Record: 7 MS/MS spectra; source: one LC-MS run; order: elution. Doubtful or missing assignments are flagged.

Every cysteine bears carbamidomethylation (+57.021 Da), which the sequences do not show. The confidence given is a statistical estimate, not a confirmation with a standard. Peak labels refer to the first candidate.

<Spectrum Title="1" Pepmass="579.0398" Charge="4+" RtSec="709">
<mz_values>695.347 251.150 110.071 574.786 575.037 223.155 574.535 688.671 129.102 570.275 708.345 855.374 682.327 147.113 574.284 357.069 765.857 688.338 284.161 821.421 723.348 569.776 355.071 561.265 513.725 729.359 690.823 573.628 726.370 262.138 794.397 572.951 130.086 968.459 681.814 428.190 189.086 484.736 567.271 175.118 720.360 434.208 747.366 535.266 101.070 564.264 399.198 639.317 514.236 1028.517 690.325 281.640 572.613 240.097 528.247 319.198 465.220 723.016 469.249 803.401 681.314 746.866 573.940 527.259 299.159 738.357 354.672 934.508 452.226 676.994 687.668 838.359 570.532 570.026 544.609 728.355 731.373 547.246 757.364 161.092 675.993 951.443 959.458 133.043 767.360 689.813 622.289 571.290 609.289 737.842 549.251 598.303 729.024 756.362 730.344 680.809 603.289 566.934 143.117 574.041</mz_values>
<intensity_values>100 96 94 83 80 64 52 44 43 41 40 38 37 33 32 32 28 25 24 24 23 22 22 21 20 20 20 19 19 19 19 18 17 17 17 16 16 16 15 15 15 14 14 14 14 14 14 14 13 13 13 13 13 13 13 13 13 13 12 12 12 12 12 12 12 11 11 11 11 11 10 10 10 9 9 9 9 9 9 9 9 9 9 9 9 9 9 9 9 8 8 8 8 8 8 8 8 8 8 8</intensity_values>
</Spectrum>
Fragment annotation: 101.070 (immonium Q); 110.071 (immonium H); 129.102 (y1-H2O); 130.086 (y1-NH3); 147.113 (y1); 223.155 (a2); 251.150 (b2); 262.138 (y2); 281.640 (b6-H2O^2+); 354.672 (b7^2+); 399.198 (y3); 434.208 (b5-H2O); 452.226 (b5); 574.535 (precursor-H2O^4+); 574.786 (precursor-NH3^4+); 575.037 (precursor-NH3^4+ iso1); 681.314 (y11-H2O^2+); 681.814 (y11-NH3^2+); 688.338 (y18^3+); 688.671 (y18^3+ iso1); 690.325 (y11^2+); 690.823 (y11^2+ iso1); 708.345 (b7); 723.016 (b19^3+); 723.348 (b19^3+ iso1); 738.357 (y12-NH3^2+); 746.866 (y12^2+); 747.366 (y12^2+ iso1); 794.397 (y13-H2O^2+); 803.401 (y13^2+); 821.421 (b8); 934.508 (b9)
Candidate: HLGGSQQLLH[+15.9949]NKQEGRDHDK
Estimated probability: 0.25
Alternatives: HLGGSQQLLHNKQEGRDH[+15.9949]DK [0.10]
The site of the modification is ambiguous.

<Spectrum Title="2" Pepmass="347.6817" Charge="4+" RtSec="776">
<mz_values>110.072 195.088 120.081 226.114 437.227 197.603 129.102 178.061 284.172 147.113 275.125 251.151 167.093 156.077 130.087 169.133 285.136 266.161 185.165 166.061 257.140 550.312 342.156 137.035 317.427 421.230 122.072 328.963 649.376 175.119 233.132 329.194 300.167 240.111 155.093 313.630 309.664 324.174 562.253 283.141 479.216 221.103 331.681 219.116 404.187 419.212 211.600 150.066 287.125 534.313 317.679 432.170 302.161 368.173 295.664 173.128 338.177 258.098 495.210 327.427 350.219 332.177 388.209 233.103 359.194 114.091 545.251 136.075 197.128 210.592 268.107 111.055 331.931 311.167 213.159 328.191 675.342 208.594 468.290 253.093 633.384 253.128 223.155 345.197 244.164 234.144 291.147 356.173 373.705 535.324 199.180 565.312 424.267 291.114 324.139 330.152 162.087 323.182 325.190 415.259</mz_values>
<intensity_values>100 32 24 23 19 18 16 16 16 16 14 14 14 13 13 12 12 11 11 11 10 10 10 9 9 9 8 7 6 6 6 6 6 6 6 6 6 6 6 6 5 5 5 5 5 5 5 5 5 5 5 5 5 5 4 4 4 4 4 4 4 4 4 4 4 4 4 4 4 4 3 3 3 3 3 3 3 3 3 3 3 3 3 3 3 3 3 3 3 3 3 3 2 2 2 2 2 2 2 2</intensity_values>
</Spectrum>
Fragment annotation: 110.072 (immonium H); 120.081 (immonium F); 129.102 (y1-H2O); 130.087 (y1-NH3); 147.113 (y1); 167.093 (a2); 195.088 (b2); 219.116 (y3^2+); 240.111 (b4^2+); 266.161 (y2-H2O); 284.172 (y2); 313.630 (b5^2+); 325.190 (y5^2+); 331.681 (precursor-CH4SO^4+); 331.931 (precursor-CH4SO^4+ iso1); 342.156 (b3); 419.212 (y3-H2O); 432.170 (internal-FHM[+15.9949]); 437.227 (y3); 479.216 (b4); 545.251 (internal-FHM[+15.9949]I); 550.312 (y4); 562.253 (b5-CH4SO); 649.376 (y5)
Candidate: GHFHM[+15.9949]IVIH[+15.9949]HK
Estimated probability: 0.65
Alternatives: GHFHM[+15.9949]IVIHH[+15.9949]K [0.10]
The site of the modification is ambiguous.

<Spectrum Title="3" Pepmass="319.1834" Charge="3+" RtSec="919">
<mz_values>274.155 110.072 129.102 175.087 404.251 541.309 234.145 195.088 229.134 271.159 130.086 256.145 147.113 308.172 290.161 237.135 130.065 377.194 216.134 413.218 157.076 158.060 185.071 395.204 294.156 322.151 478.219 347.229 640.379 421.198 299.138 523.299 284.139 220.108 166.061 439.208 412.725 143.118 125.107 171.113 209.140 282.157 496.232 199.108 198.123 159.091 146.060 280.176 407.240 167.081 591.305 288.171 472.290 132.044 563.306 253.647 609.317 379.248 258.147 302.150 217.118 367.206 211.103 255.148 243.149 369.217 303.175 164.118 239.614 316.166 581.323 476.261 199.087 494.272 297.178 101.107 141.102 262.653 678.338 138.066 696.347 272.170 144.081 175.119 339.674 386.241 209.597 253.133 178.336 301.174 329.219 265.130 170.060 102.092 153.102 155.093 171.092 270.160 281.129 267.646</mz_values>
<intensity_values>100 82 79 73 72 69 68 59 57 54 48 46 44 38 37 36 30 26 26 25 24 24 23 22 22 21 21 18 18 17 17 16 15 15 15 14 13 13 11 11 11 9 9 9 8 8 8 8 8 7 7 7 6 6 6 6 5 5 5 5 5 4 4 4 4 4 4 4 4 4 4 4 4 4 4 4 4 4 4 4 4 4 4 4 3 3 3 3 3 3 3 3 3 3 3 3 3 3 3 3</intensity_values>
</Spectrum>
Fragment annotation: 101.107 (immonium K); 110.072 (immonium H); 129.102 (y1-H2O); 130.086 (y1-NH3); 147.113 (y1); 159.091 (immonium W); 216.134 (y2-H2O); 217.118 (y2-NH3); 234.145 (y2); 258.147 (internal-GLS); 267.646 (b4-H2O^2+); 271.159 (y5^2+); 288.171 (a2); 294.156 (internal-VHG); 308.172 (internal-HGL); 316.166 (b2); 329.219 (y3-H2O); 347.229 (y3); 386.241 (y4-H2O); 395.204 (internal-HGLS); 404.251 (y4); 407.240 (internal-VHGL); 412.725 (y7-H2O^2+); 413.218 (y7-NH3^2+); 439.208 (internal-W[+15.9949]VH); 496.232 (internal-W[+15.9949]VHG); 523.299 (y5-H2O); 541.309 (y5); 581.323 (a5); 591.305 (b5-H2O); 609.317 (b5); 640.379 (y6)
Candidate: LW[+15.9949]VHGLSK
Estimated probability: 0.75

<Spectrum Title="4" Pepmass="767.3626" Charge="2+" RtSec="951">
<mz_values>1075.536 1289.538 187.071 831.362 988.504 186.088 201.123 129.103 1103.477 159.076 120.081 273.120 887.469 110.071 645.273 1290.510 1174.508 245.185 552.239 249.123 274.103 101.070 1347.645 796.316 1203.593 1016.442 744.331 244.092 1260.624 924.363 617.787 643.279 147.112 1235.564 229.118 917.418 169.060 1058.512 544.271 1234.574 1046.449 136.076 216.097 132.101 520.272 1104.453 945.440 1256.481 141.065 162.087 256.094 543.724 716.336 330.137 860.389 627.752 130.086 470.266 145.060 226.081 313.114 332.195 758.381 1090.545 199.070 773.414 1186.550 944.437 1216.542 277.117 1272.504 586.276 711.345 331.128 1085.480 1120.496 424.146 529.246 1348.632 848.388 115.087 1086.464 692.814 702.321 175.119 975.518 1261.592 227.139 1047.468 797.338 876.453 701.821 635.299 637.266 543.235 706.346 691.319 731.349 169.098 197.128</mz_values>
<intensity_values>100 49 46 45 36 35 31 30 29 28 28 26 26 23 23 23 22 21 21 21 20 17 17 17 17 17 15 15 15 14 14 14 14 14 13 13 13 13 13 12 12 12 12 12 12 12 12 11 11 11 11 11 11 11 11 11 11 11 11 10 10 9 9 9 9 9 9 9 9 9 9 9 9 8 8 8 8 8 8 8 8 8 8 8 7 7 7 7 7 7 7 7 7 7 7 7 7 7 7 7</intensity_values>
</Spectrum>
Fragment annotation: 101.070 (immonium Q); 132.101 (y1); 159.076 (a2); 169.060 (b2-H2O); 187.071 (b2); 245.185 (y2); 256.094 (b3-H2O); 273.120 (internal-SGQ); 274.103 (b3); 313.114 (b4-H2O); 331.128 (b4); 470.266 (y4-H2O); 645.273 (b12^2+); 692.814 (b13-H2O^2+); 701.821 (b13^2+); 702.321 (b13^2+ iso1); 773.414 (y6); 887.469 (y7); 917.418 (b9); 988.504 (y8); 1046.449 (b10); 1058.512 (y9-NH3); 1075.536 (y9); 1174.508 (b11); 1186.550 (y10-NH3); 1203.593 (y10); 1260.624 (y11); 1272.504 (b12-NH3); 1289.538 (b12); 1347.645 (y12)
Candidate: GESGQSTNREQDLL
Estimated probability: 0.99
Monoisotopic mass: 1532.7067 Da | Backbone bonds with an ion: 12 of 13 | Species: Homo sapiens | Residues whose order the peaks leave open: G1-E2

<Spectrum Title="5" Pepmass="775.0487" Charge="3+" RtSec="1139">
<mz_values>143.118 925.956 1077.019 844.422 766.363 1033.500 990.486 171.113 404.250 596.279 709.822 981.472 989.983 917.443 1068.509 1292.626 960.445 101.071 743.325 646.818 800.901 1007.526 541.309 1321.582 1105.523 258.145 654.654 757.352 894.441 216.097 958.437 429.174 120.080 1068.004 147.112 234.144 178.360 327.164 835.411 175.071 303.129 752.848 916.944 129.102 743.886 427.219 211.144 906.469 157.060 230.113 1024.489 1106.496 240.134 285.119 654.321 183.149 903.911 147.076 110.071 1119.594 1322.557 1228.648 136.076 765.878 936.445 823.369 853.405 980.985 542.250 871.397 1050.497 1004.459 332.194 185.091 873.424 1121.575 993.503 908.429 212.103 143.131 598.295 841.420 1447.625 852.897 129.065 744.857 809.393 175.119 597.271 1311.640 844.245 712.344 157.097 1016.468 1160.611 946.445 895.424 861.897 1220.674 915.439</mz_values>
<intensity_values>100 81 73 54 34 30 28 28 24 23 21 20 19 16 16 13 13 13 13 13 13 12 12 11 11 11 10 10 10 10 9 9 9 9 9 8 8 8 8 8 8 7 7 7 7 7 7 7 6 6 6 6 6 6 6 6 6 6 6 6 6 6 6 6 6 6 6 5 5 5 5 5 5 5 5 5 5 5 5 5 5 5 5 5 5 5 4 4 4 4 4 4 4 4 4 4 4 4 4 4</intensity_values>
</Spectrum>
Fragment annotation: 101.071 (immonium Q); 110.071 (immonium H); 129.102 (y1-H2O); 136.076 (immonium Y); 143.118 (a2); 147.076 (internal-SS-CO); 147.112 (y1); 157.060 (internal-SS-H2O); 171.113 (b2); 175.071 (internal-SS); 216.097 (internal-SQ); 234.144 (y2); 240.134 (b3-H2O); 258.145 (b3); 285.119 (internal-SSQ-H2O); 303.129 (internal-SSQ); 327.164 (b4-H2O); 404.250 (y4); 541.309 (y5); 743.886 (y12^2+); 800.901 (y13^2+); 835.411 (y14-H2O^2+); 841.420 (y7-NH3); 844.422 (y14^2+); 916.944 (y15-H2O^2+); 917.443 (y15-NH3^2+); 925.956 (y15^2+); 960.445 (b16^2+); 980.985 (y16-H2O^2+); 981.472 (y16-NH3^2+); 989.983 (y16^2+); 990.486 (y16^2+ iso1); 1024.489 (y17-H2O^2+); 1033.500 (y17^2+); 1068.004 (y18-H2O^2+); 1068.509 (y18-NH3^2+); 1077.019 (y18^2+)
Candidate: GISSQYSNTEERLW[+31.9898]VHGLSK
Estimated probability: 0.85
Monoisotopic mass: 2322.1240 Da | Backbone bonds with an ion: 11 of 19 | Species: Homo sapiens | Residues whose order the peaks leave open: G1-I2, T9-V15, G17-L18

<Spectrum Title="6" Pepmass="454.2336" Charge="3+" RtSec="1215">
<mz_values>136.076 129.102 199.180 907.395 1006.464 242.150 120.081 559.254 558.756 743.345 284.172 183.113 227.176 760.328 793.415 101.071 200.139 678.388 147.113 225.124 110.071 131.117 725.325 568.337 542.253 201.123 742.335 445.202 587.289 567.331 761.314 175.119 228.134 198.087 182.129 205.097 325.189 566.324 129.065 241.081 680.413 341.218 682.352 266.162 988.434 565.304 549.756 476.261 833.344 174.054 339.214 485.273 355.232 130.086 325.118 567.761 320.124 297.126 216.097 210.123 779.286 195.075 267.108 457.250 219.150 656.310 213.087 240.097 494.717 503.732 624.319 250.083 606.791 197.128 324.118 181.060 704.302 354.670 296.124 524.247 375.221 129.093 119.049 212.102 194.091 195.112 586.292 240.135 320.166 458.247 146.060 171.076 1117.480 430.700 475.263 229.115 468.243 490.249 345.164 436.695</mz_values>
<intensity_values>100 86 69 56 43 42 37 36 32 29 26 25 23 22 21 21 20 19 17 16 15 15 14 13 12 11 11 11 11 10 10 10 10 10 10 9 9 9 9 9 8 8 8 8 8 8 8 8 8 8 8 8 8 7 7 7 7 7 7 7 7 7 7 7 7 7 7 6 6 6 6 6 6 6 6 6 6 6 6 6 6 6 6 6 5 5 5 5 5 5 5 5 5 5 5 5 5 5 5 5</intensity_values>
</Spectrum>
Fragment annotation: 101.071 (immonium Q); 110.071 (immonium H); 120.081 (immonium F); 129.102 (y1-H2O); 130.086 (y1-NH3); 147.113 (y1); 199.180 (a2); 227.176 (b2); 266.162 (y2-H2O); 284.172 (y2); 341.218 (internal-LQV); 355.232 (b3); 445.202 (y6-H2O^2+); 503.732 (y7^2+); 524.247 (y4-H2O); 542.253 (y4); 558.756 (y8-H2O^2+); 559.254 (y8-NH3^2+); 567.761 (y8^2+); 760.328 (y5); 907.395 (y6); 1006.464 (y7)
Candidate: ILQVFW[+31.9898]EEHK
Estimated probability: 0.90
Monoisotopic mass: 1359.6823 Da | Backbone bonds with an ion: 7 of 9 | Species: Homo sapiens | Residues whose order the peaks leave open: none

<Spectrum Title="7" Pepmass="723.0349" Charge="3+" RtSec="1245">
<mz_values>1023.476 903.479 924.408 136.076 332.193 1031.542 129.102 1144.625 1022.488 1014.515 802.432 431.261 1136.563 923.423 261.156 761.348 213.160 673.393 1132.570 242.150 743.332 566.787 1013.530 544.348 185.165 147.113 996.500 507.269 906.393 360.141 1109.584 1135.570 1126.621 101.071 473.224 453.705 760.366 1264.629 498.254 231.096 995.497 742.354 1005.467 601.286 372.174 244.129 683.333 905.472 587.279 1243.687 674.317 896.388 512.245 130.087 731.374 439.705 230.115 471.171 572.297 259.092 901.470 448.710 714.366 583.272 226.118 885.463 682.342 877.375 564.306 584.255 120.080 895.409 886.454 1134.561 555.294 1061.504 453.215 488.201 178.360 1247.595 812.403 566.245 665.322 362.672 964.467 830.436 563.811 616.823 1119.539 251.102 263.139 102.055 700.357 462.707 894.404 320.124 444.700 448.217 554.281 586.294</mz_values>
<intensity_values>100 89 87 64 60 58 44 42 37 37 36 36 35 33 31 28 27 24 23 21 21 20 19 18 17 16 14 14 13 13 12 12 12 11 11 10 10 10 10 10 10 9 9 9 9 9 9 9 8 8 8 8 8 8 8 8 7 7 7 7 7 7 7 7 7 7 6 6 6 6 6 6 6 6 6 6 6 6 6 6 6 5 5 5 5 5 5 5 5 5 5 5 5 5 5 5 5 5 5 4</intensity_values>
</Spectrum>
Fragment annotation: 101.071 (immonium Q); 102.055 (immonium E); 129.102 (y1-H2O); 130.087 (y1-NH3); 136.076 (immonium Y); 147.113 (y1); 185.165 (internal-VL-CO); 213.160 (internal-VL); 230.115 (b5^2+); 231.096 (internal-TE); 242.150 (internal-LQ); 244.129 (y2-NH3); 251.102 (internal-SY); 259.092 (internal-EE); 261.156 (y2); 263.139 (internal-YV); 332.193 (y3); 360.141 (internal-TEE); 372.174 (b8-H2O^2+); 431.261 (y4); 453.705 (b9-H2O^2+); 462.707 (b9^2+); 473.224 (internal-TEEL); 488.201 (internal-QTEE); 507.269 (y9-H2O^2+); 512.245 (b10^2+); 544.348 (y5); 563.811 (y10-H2O^2+); 564.306 (y10-NH3^2+); 587.279 (b6); 673.393 (y6); 674.317 (b7); 683.333 (b13^2+); 743.332 (b8-H2O); 761.348 (b8); 802.432 (y7); 885.463 (y8-H2O); 886.454 (y8-NH3); 903.479 (y8); 906.393 (b9-H2O); 924.408 (b9); 1005.467 (b10-H2O); 1013.530 (y9-H2O); 1014.515 (y9-NH3); 1023.476 (b10); 1031.542 (y9); 1119.539 (b11-NH3); 1126.621 (y10-H2O); 1136.563 (b11); 1144.625 (y10); 1243.687 (y11); 1247.595 (b12-NH3); 1264.629 (b12)
Candidate: KQ[+0.9840]GGSQSSYVLQTEELVANK
Estimated probability: 0.60
Alternatives: KQGGSQ[+0.9840]SSYVLQTEELVANK [0.35]
The site of the modification is ambiguous.
Species: Homo sapiens

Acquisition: The sample was prepared from Homo sapiens. Experimental condition: material: sperm; extract: acid-extracted protamines, gel bands of protamine 1 and 2. Proteolytic enzyme: trypsin. The spectra were recorded on Orbitrap Fusion Lumos.